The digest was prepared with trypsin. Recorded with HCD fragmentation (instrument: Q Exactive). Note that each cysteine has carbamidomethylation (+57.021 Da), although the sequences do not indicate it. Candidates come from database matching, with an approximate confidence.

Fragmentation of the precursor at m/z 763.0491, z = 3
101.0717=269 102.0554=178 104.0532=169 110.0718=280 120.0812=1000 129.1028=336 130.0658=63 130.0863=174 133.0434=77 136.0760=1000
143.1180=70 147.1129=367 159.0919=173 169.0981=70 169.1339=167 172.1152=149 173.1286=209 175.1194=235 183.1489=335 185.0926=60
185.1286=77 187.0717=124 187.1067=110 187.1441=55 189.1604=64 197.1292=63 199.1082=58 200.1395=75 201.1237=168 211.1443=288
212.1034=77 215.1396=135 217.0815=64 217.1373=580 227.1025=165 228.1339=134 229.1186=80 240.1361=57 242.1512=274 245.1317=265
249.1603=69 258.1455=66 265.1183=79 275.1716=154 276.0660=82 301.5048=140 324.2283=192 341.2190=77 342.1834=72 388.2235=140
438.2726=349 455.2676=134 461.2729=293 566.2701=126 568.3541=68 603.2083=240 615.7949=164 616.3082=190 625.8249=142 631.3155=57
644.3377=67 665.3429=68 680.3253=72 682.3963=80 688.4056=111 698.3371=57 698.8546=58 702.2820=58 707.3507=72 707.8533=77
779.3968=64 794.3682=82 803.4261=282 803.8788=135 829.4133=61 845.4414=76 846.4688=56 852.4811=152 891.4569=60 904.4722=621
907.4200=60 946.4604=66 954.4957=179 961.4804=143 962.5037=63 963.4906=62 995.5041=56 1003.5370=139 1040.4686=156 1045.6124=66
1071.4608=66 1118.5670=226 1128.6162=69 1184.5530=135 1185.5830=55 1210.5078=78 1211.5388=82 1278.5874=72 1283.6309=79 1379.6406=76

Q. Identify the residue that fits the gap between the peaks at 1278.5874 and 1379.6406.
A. The residue matching the gap of 101.0532 is threonine (T), residue mass 101.0477.

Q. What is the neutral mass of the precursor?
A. 2286.125 Da, found by subtracting 1.00728 from the m/z and multiplying the difference by 3.

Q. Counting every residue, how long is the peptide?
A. 20 residues.

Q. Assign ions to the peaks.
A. y(1) +K = 147.1129; y(2) +Q = 275.1716; y(4) +SV = 461.2729; y(6) +NL = 688.4056; y(7) +D = 803.4261; y(8) +T = 904.4722; y(9) +V = 1003.5370; y(10) +D = 1118.5670; y(11) +C = 1278.5874; y(12) +T = 1379.6406; b(2) +ML = 245.1317; b(3) +P = 342.1834; b(4) +I = 455.2676; b(5) +L = 568.3541; b(6) +N = 682.3963; y(1)-H2O = 129.1028; y(1)-NH3 = 130.0863; y(2)-NH3 = 258.1455; y(14)-H2O++ = 794.3682; b(8)-NH3 = 891.4569; a(2) = 217.1373; internal LPI = 324.2283; internal ILN = 341.2190; internal PILN = 438.2726; internal PETCD = 603.2083; immonium Q = 101.0717; immonium E = 102.0554; immonium M = 104.0532; immonium C(cam) = 133.0434

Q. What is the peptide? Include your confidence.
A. MLPILNPETCDVTDNLSVQK
Conf.: confident
Could also be: none close